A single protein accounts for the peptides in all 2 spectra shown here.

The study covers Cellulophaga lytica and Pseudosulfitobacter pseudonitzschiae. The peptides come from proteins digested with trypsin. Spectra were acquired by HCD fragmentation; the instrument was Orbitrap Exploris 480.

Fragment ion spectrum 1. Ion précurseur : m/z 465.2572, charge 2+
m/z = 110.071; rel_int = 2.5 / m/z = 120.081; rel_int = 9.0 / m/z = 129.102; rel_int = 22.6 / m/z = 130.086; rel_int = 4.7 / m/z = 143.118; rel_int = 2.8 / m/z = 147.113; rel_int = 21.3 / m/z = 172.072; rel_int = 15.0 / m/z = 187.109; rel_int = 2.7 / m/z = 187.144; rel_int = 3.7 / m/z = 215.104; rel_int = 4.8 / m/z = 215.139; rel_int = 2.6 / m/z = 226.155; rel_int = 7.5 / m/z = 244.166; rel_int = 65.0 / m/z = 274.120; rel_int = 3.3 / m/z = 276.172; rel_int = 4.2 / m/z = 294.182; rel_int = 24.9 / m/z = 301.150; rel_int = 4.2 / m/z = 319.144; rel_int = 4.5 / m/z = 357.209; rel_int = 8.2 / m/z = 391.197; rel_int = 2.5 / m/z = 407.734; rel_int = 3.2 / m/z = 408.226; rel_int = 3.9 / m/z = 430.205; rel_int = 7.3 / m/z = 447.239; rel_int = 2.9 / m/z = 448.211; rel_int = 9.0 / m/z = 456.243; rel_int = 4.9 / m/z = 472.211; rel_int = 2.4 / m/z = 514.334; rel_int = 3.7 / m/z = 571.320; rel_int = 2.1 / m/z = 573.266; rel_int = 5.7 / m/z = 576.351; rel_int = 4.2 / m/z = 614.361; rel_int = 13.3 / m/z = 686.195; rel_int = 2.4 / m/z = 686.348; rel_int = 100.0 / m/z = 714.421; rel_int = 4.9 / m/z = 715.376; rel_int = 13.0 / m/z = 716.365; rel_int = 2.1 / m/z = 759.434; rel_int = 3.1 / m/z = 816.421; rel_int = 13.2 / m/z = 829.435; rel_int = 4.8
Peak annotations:
129.102	y1-H2O
130.086	y1-NH3
147.113	y1
187.144	a2
215.139	b2
226.155	y2-H2O
244.166	y2
571.320	b5
686.348	b6
715.376	y6
816.421	y7
Ranked matches:
1. ITAERDPK: 0.99

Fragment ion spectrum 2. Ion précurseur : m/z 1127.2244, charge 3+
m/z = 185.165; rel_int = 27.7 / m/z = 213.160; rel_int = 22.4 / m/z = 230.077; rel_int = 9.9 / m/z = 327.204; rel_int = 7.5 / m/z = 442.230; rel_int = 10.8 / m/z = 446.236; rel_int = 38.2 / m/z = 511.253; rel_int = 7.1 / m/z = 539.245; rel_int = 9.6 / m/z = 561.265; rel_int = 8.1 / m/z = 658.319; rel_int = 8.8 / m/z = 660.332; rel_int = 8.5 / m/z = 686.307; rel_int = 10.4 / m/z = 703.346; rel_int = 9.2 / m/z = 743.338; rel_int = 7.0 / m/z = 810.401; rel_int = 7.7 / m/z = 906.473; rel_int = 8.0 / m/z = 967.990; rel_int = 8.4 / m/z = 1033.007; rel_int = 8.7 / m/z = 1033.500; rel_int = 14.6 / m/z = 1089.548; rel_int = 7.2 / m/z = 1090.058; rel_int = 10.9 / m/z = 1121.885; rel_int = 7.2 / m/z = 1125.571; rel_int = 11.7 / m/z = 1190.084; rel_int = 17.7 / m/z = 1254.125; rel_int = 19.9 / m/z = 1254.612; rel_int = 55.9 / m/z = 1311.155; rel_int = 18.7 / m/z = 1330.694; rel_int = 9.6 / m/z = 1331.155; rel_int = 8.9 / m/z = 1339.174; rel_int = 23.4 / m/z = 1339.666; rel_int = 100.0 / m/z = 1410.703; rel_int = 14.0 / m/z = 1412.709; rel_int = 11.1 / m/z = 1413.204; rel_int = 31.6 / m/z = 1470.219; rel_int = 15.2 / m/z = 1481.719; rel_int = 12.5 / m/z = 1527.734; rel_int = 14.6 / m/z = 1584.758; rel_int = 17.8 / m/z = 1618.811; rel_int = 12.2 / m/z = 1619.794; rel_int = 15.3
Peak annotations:
185.165	a2
213.160	b2
230.077	int. ND
327.204	b3
442.230	b4
446.236	y4
539.245	b5-NH3
561.265	y5
660.332	y6
686.307	b6-NH3
703.346	b6
743.338	b7-NH3
906.473	y8
1033.007	y19^2
1033.500	y19^2 13C
1089.548	y20^2
1090.058	y20^2 13C
1254.125	y23^2
1311.155	b24^2
1339.174	y25^2
1410.703	y13
1412.709	y26^2
1413.204	y26^2 13C
1481.719	y14
1618.811	y15
Ranked matches:
1. VLNDNFGIEEALMTTIHASTSTQFVVDSPSR: 0.99

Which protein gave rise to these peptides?
Glyceraldehyde-3-phosphate dehydrogenase (Celly_2598, F0R9S0, Cellulophaga lytica).

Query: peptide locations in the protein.
ITAERDPK (75-82), VLNDNFGIEEALMTTIHASTSTQFVVDSPSR (162-192).

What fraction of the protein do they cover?
39 out of 333 residues (12%).